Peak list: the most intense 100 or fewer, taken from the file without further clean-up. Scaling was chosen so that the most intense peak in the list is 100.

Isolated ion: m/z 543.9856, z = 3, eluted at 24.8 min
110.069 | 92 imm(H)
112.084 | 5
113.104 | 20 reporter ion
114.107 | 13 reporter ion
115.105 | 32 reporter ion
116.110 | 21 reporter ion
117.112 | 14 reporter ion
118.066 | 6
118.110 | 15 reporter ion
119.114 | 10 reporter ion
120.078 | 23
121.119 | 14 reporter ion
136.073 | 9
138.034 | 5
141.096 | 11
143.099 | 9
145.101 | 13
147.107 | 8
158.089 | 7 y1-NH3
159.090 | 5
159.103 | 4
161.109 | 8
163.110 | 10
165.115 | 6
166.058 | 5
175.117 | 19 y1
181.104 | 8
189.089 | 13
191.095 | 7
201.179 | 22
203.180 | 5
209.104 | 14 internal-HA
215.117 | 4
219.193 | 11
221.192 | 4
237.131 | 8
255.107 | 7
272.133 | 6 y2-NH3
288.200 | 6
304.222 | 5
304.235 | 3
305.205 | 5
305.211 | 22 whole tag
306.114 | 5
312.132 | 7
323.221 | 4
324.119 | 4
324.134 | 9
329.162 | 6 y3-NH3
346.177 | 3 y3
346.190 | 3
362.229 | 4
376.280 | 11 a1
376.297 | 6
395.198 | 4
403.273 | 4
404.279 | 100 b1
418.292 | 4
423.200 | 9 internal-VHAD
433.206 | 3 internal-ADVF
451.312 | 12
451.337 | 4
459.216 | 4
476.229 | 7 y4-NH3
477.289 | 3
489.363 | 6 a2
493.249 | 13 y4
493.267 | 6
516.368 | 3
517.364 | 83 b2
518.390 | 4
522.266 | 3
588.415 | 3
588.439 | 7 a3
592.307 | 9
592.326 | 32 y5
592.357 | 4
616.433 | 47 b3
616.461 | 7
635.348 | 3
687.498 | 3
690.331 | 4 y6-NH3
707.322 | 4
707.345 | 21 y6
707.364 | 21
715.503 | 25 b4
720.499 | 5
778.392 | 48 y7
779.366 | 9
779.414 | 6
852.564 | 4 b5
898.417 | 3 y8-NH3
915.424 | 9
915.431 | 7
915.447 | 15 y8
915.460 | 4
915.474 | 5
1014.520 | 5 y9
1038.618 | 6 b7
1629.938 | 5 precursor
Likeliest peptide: (+304.21)-VLVVHADVFGNR (very high)
Formula: C67[13C]7H120N21[15N]O19; Matched intensity: 64%; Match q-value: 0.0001; Stretches of unproven order: G10-N11

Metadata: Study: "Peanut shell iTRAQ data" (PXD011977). Source organism: Arachis hypogaea. Experimental condition: run type: fraction series; material: shell; extract: high-pH reversed-phase peptide fraction; itraq channels: mixed treatment conditions. Proteolysis: trypsin. Instrument of acquisition: TripleTOF 5600.